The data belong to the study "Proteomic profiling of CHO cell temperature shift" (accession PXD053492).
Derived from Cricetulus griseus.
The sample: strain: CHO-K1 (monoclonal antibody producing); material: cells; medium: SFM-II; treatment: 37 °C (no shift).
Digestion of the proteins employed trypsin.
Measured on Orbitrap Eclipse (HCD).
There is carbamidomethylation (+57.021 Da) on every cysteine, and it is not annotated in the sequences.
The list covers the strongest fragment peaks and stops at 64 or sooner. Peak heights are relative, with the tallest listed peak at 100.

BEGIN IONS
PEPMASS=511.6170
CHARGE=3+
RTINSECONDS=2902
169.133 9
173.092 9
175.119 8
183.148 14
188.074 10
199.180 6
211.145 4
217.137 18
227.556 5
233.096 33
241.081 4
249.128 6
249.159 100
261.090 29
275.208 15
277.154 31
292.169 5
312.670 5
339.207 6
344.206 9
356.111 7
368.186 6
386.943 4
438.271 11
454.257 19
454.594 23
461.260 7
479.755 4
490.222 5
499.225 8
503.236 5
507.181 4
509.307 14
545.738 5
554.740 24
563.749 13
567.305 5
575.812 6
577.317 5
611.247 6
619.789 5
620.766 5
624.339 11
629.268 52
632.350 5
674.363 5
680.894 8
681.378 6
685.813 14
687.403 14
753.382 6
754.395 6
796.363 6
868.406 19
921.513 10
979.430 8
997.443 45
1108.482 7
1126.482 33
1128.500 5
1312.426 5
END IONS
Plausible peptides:
1) ATPLQTPHPLTAASK, 90%
Molecular formula: C68H113N19O21
Precursor error: -4.3 ppm
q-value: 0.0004
Stretches of unproven order: A1-T2, Q5-T6, P7-H8, P9-K15
Peak assignments:
454.594	y13+++ isotope
454.257	y13+++
687.403	y7
921.513	y9
344.206	y7++
173.092	b2
461.260	y9++
575.812	y11++
567.305	y11-NH3++
632.350	y12++
Likely also present: YLMEEDEDAYKK, 3+, precursor 511.90. Ions: y2 275.208, b2 277.154, y3 438.271, y4 509.307, y6 753.382, y7 868.406, y8 997.443, y9 1126.482